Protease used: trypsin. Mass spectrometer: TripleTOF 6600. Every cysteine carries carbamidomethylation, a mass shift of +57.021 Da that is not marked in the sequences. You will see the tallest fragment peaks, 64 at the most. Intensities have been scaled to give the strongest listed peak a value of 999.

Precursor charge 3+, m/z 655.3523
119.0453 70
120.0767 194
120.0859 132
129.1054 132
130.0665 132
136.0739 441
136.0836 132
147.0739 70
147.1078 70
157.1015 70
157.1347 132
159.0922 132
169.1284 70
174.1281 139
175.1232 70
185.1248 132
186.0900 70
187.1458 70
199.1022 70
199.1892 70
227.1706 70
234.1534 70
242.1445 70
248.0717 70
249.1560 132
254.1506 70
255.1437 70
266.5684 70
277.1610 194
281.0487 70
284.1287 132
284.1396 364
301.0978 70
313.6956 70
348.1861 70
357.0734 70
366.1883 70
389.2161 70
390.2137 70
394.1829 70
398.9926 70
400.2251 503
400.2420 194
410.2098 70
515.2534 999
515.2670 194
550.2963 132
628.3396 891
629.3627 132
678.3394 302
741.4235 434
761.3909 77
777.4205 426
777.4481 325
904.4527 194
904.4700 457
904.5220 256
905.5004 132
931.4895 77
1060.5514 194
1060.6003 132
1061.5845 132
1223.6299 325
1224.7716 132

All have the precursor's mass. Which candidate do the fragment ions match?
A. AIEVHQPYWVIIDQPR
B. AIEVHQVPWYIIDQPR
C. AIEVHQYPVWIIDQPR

B, namely AIEVHQVPWYIIDQPR.

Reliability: 99%
Interpreted peaks: y4 515.2534, y5 628.3396, y3 400.2251, y7 904.4700, imm. Y 136.0739, y6 741.4235, b7 777.4205, internal PW 284.1396, b10 1223.6299, b6 678.3394, b9 1060.5514, a2 157.1347, imm. W 159.0922, b2 185.1248, b5 550.2963, y1 175.1232, internal II 227.1706, y2-NH3 255.1437, b7^2 389.2161